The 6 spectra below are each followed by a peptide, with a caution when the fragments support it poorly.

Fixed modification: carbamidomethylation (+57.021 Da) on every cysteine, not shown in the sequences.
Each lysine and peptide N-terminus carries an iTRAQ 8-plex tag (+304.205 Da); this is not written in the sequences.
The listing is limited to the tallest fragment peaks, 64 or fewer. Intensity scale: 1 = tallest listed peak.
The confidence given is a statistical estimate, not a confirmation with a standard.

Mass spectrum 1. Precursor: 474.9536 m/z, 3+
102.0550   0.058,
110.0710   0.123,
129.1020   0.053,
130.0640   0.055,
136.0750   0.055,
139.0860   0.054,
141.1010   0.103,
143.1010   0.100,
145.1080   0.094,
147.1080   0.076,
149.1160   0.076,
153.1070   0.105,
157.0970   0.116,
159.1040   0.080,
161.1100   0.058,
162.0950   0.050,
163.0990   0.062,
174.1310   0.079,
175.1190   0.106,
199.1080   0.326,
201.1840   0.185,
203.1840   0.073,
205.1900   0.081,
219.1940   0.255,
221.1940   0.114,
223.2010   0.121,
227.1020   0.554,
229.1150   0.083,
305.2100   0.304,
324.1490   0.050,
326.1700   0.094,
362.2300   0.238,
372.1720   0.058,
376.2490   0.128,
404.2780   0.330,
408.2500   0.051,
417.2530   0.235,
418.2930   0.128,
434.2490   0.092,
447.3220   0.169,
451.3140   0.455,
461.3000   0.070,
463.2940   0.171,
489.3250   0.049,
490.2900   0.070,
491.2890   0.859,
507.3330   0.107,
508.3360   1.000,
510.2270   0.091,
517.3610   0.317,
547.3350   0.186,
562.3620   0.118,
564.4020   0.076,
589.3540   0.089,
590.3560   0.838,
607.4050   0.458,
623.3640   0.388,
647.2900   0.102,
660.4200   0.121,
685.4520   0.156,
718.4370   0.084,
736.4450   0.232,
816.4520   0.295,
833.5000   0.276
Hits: {"WVPEVGK": "fairly confident"}
Mods: only the fixed ones | Backbone bonds with an ion: 6 of 6 | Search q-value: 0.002 | Organism: Phaeodactylum tricornutum | Neutral mass: 1421.839 Da
Annotated peaks: imm(E) at 102.06 | int. VG-CO at 129.10 | int. VG at 157.10 | int. PE-CO at 199.11 | int. PE at 227.10 | int. EV at 229.12 | intact tag at 305.21 | int. VPE at 326.17 | y5-H2O(2+) at 408.25 | y5(2+) at 417.25 | y1 at 451.31 | a1 at 463.29 | b1 at 491.29 | y2 at 508.34 | a2 at 562.36 | b2 at 590.36 | y3 at 607.41 | y4-H2O at 718.44 | y4 at 736.45 | b4 at 816.45 | y5 at 833.50

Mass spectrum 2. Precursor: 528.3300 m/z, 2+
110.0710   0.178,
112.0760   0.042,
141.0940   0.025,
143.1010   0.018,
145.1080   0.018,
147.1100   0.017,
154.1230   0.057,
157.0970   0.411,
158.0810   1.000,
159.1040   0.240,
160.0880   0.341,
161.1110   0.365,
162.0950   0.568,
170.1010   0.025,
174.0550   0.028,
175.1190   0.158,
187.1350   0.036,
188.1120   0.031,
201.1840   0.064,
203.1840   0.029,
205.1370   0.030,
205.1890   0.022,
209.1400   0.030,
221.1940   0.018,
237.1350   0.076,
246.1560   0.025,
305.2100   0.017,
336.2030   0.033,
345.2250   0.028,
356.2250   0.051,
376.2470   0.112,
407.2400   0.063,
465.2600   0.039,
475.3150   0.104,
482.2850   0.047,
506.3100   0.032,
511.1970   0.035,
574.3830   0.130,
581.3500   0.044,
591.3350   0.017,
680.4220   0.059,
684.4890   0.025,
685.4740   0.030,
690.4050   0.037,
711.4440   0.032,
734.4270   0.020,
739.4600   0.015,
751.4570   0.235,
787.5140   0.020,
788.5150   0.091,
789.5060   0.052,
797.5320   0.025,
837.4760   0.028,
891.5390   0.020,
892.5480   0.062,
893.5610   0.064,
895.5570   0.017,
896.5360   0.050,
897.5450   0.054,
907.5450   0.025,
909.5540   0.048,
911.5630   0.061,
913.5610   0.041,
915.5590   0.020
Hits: {"AVVHVAR": "fairly confident"}
Mods: only the fixed ones | Backbone bonds with an ion: 6 of 6 | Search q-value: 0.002 | Organism: Phaeodactylum tricornutum | Neutral mass: 1054.645 Da
Annotated peaks: imm(H) at 110.07 | y1 at 175.12 | y2 at 246.16 | intact tag at 305.21 | y3 at 345.23 | b4(2+) at 356.23 | b1 at 376.25 | y4-NH3 at 465.26 | b2 at 475.32 | y4 at 482.29 | b3 at 574.38 | y5 at 581.35 | y6 at 680.42 | b4 at 711.44

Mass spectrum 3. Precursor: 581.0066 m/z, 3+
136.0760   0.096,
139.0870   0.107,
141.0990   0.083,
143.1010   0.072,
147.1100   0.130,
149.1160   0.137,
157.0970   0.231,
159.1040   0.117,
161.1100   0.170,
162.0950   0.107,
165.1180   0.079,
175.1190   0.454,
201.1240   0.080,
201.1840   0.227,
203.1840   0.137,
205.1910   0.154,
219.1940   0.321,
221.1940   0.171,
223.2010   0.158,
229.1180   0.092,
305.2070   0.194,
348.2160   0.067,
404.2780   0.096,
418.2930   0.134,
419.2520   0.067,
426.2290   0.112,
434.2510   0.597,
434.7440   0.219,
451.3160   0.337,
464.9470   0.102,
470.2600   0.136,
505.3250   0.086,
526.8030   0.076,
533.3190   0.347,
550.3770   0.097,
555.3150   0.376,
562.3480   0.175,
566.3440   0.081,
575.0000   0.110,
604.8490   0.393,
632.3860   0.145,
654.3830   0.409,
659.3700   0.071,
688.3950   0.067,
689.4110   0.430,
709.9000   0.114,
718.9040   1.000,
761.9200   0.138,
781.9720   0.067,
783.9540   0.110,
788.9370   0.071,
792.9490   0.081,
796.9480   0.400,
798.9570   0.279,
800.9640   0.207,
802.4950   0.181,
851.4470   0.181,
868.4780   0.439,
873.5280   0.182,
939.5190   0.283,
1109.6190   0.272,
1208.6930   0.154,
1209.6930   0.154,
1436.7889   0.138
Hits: not identified
Neutral mass: 1739.998 Da

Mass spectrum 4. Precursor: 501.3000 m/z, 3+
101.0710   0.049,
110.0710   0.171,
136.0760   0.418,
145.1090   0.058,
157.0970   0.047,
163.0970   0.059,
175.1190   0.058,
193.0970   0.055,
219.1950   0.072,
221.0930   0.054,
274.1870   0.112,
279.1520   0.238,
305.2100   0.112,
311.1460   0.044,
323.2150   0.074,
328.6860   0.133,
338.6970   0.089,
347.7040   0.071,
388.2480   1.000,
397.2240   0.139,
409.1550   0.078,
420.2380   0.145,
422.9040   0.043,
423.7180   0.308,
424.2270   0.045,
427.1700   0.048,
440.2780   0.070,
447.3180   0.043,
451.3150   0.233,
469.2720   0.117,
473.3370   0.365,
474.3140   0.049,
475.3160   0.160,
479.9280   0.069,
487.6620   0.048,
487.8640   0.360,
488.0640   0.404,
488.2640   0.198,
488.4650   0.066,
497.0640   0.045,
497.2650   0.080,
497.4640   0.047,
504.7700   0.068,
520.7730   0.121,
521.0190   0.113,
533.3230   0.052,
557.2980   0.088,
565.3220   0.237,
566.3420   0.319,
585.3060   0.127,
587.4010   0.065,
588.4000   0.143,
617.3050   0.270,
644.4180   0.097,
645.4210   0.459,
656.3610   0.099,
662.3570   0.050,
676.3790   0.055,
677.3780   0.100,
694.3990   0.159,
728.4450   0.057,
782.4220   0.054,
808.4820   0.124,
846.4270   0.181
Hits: unassigned
Neutral mass: 1500.878 Da

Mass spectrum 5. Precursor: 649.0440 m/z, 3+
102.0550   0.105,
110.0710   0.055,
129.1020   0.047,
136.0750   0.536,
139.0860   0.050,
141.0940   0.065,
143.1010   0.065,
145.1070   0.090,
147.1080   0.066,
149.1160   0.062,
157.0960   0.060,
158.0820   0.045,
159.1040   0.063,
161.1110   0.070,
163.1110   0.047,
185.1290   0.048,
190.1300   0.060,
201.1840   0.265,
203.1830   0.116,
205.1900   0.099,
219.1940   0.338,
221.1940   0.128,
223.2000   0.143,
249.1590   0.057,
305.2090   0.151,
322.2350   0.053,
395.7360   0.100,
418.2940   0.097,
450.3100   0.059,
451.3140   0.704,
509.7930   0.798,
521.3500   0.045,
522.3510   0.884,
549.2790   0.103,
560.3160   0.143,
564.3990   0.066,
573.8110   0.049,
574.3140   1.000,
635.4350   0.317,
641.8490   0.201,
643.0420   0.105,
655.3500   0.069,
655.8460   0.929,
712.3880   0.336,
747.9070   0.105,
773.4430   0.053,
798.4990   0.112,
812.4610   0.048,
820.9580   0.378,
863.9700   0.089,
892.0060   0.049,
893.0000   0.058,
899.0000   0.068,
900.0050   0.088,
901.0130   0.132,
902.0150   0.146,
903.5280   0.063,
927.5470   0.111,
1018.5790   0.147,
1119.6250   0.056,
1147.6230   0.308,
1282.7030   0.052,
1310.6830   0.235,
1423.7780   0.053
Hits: unidentified
Neutral mass: 1944.110 Da

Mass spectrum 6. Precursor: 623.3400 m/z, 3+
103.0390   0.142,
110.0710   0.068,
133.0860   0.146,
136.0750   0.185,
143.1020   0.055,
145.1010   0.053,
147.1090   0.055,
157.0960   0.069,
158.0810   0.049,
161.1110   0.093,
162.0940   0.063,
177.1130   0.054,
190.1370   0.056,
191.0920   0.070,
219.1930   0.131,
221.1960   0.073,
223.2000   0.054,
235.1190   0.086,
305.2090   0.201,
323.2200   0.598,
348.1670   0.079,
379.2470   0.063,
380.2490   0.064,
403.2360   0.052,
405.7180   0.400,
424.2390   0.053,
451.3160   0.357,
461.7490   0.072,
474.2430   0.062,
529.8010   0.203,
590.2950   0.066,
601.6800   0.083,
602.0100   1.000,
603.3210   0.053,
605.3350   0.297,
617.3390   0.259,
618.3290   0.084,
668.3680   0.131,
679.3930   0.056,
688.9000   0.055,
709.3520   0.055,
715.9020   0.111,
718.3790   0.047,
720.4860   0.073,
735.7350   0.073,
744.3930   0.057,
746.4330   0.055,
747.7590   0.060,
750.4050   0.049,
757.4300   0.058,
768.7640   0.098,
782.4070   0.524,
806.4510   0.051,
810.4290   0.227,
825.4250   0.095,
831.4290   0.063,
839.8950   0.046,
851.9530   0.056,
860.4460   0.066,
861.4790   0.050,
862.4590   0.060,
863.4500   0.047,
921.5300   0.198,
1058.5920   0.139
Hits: unassigned
Neutral mass: 1866.998 Da

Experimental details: The sample under study is from Phaeodactylum tricornutum. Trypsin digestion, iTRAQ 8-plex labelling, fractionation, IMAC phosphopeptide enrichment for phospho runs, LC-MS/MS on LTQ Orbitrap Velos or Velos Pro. The proteins were cleaved with trypsin. Spectrometer: LTQ Orbitrap Velos.